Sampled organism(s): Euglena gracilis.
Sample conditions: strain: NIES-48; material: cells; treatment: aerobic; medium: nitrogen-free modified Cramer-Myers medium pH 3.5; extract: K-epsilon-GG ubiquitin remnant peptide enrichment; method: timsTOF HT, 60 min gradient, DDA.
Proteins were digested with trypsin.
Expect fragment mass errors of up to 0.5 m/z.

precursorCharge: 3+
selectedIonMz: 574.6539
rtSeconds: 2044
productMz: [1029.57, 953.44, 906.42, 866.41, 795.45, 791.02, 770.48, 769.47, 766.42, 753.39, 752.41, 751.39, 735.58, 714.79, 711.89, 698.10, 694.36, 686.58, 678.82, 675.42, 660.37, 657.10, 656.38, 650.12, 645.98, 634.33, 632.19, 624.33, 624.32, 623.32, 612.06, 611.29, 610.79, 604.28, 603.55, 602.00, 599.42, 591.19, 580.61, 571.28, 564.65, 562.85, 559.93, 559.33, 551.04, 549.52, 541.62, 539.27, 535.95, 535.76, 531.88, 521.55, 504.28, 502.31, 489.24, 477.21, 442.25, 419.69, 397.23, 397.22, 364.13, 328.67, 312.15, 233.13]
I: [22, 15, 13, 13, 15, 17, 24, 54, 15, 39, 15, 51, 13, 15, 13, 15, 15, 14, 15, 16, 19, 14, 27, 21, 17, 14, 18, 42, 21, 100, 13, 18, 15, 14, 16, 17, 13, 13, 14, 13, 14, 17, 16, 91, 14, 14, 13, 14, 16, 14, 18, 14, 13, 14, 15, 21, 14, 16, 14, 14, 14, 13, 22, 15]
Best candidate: KLFLGPLSDGAPEHLK (secure)
Formula: C80H128N20O22
Calculated monoisotopic mass: 1720.9512 Da
Matched intensity: 38%
Cleavages seen: 9 of 15
Precursor neutral mass: 1720.940 Da
Fragment annotation: 623.32: y5 | 559.33: b5 | 769.47: b7 | 751.39: y7 | 656.38: b6 | 770.48: b7+i | 624.32: y5+i | 477.21: y9^2 or b9-18^2 | 611.29: y12^2 | 953.44: y9 | 694.36: y6 | 502.31: b4 | 397.23: y3 | 866.41: y8 | 328.67: b6^2